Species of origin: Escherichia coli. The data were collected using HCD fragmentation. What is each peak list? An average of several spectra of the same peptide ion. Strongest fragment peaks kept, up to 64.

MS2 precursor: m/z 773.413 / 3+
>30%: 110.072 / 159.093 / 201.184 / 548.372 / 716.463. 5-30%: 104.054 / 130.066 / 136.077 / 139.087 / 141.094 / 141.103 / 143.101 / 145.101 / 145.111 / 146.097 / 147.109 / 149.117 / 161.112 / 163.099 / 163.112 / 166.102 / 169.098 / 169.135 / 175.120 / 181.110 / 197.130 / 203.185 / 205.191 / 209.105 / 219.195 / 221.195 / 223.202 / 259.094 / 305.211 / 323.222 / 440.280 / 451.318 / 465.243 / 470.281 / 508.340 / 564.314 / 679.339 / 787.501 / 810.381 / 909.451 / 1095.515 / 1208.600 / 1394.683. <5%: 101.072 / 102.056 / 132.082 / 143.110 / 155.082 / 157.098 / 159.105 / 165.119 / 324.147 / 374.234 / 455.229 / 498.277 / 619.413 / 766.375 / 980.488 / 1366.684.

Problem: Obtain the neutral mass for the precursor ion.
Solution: Taking the proton mass 1.00728 off the m/z and then multiplying by 3 gives 2317.217 Da.

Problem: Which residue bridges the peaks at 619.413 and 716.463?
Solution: The gap is 97.050, which matches proline (P), residue mass 97.053.

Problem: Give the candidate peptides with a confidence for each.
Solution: [iTRAQ8plex]-C[Carbamidomethyl]VN[Deamidated]MVADLWHAPAPK[iTRAQ8plex] - 99%

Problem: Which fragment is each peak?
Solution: {"y(1)": 451.318, "y(2)": 548.372, "y(3)": 619.413, "y(4)": 716.463, "y(5)": 787.501, "b(1)": 465.243, "b(2)": 564.314, "b(3)": 679.339, "b(4)": 810.381, "b(5)": 909.451, "b(6)": 980.488, "b(7)": 1095.515, "b(8)": 1208.600, "b(9)": 1394.683, "b(10)++": 766.375, "a(9)": 1366.684, "int AP-CO": 141.103, "int AP": 169.098, "int HA-CO": 181.110, "int HA": 209.105, "int WH": 324.147, "immonium M": 104.054, "immonium H": 110.072, "immonium W": 159.093, "intact tag": 305.211}